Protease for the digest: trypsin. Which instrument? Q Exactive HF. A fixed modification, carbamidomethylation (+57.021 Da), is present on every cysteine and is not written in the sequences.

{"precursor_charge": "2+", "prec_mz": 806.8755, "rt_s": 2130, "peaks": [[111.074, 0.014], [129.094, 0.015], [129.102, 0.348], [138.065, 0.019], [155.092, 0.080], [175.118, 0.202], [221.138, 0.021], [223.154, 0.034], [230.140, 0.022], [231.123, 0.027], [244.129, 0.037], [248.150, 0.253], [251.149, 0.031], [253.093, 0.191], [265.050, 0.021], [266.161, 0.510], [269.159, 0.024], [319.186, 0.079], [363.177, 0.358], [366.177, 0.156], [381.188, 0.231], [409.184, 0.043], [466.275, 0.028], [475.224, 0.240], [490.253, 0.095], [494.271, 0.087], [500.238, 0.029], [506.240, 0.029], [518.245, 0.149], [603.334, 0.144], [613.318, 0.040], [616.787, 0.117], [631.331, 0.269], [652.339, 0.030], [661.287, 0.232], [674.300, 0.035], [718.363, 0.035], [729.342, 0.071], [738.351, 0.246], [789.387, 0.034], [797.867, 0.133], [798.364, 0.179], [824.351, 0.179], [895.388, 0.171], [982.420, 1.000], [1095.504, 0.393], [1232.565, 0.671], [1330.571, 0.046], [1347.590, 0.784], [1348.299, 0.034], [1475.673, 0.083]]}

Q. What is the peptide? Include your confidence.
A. HKDHISAYGEGNER
Posterior probability: 99%

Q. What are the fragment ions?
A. 175.118 [y1], 223.154 [int HI-CO], 244.129 [int KD], 248.150 [b2-H2O], 251.149 [int HI], 253.093 [int DH], 266.161 [b2], 363.177 [b3-H2O], 366.177 [int DHI], 381.188 [b3], 475.224 [y4], 490.253 [a4], 494.271 [int KDHI], 500.238 [b4-H2O], 518.245 [b4], 603.334 [a5], 613.318 [b5-H2O], 616.787 [y11(2+)], 631.331 [b5], 661.287 [y6], 674.300 [y12(2+)], 718.363 [b6], 729.342 [y13-H2O(2+)], 738.351 [y13(2+)], 797.867 [parent-H2O(2+)], 798.364 [parent-NH3(2+)], 824.351 [y7], 895.388 [y8], 982.420 [y9], 1095.504 [y10], 1232.565 [y11], 1330.571 [y12-NH3], 1347.590 [y12], 1475.673 [y13]